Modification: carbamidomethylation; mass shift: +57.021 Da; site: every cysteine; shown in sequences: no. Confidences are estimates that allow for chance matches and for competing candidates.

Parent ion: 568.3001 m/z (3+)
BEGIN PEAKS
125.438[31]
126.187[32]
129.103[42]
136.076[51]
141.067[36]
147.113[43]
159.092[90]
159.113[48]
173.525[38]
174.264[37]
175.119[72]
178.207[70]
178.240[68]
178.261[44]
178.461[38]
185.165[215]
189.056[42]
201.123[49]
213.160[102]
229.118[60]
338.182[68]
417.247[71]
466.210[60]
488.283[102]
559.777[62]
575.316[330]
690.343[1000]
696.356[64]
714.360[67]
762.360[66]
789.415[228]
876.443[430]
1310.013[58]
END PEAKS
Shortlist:
- VLLDADSLSVDSALER	99%
Mods: none | Molecular formula: C72H123N19O28 | Calculated mass: 1701.8785 Da | Mass error: -0.0 ppm | Stretches of unproven order: V1-L2, L3-S7, L14-E15
Identified fragments: 690.343 [y6], 876.443 [y8], 575.316 [y5], 789.415 [y7], 185.165 [a2], 213.160 [b2], 488.283 [y4], 175.119 [y1], 417.247 [y3], 714.360 [b7], 696.356 [b7-H2O], 229.118 [internal LD], 201.123 [internal SL]

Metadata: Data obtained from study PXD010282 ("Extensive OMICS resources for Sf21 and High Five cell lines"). Organisms in this study: Spodoptera frugiperda and Trichoplusia ni. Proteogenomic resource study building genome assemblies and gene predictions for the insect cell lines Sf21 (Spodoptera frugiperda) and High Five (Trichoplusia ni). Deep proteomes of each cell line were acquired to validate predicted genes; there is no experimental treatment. Conditions of this sample: strain: High Five; material: cells; extract: tryptic peptides, high pH reversed-phase prefractionated; method: MaxQuant Andromeda peak list, HCD FTMS. Cleavage enzyme: trypsin. Note that fragments of known charge are reported as if singly charged.